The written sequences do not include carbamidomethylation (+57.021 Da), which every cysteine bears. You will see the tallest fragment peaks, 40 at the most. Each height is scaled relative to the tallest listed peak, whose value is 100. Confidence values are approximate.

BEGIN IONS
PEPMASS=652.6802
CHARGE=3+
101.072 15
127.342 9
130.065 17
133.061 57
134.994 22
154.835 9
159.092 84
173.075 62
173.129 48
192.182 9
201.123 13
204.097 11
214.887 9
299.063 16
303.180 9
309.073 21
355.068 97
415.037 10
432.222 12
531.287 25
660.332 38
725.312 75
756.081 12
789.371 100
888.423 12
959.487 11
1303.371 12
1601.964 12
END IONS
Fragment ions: y2 +QR (303.18), y3 +E (432.22), y4 +V (531.29), y5 +E (660.33), y6 +E (789.37), y8 +AV (959.49), imm(Q) (101.07)
Rank 1: LLVQDVLTDAVEEVEQR
ID confidence: good, 90%
Chemical formula: C84H142N22O31 | Precursor error: -1.2 ppm | Source protein: Intraflagellar transport protein 80 (Tb10.61.1560, Q388A9) | Position in protein: 329-345 | Neutral mass: 1955.019 Da

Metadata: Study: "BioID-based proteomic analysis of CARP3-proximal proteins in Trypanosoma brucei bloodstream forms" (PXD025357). The sample analysed here came from Trypanosoma brucei. The study asks which proteins lie close to the flagellar tip protein CARP3, which is needed for social motility and tsetse fly salivary gland colonization in Trypanosoma brucei. Sample details: material: cells; time: bloodstream form. Protein cleavage by trypsin. Instrument = Q Exactive. Fragment peaks have been charge-reduced to 1+ wherever their charge could be determined.